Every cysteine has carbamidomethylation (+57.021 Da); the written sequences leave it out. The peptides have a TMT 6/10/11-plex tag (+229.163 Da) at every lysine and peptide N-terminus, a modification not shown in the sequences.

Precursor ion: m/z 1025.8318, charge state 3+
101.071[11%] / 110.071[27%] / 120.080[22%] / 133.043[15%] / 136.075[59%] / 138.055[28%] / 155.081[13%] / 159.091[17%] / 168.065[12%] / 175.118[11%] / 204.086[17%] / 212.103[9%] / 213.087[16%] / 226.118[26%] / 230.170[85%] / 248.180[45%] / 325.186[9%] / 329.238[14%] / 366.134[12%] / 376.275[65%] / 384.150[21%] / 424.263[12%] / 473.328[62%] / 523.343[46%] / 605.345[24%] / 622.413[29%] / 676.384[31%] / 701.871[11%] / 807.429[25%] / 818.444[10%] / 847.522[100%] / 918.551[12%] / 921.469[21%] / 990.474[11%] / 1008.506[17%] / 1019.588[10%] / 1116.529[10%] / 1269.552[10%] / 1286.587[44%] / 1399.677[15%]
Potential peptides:
  VFEAMNSYDLGCGPGGGDTAPQVFK (confidence 90%)
Precursor error: -4.8 ppm | Explained intensity: 73% | Residues whose order the peaks leave open: F2-E3, Y8-D9, G11-G13, P14-T19, P21-Q22
Ion assignments:
- y5, 847.522
- whole tag, 230.170
- y1, 376.275
- immonium Y, 136.075
- y2, 523.343
- b9, 1286.587
- b4, 676.384
- y3, 622.413
- PQ internal, 226.118
- b5, 807.429
- b3, 605.345
- immonium F, 120.080
- b6, 921.469
- PGGGD internal, 384.150
- b7, 1008.506
- b10, 1399.677
- immonium C(cam), 133.043
- b1, 329.238
- GP internal, 155.081
- y6, 918.551
- y5^2, 424.263
- b7-H2O, 990.474
- immonium Q, 101.071
- y12^2, 701.871
- b9-NH3, 1269.552
- GPG internal, 212.103
- PQV internal, 325.186

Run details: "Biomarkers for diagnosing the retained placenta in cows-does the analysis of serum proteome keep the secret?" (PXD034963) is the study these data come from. Biological source: Bos taurus. Sample conditions: material: serum; time: 12-24 h after calving; mixed groups: retained placenta and physiologic puerperium samples plus pooled internal standard. Protease for the digest: trypsin. Note that the instrument was Q Exactive.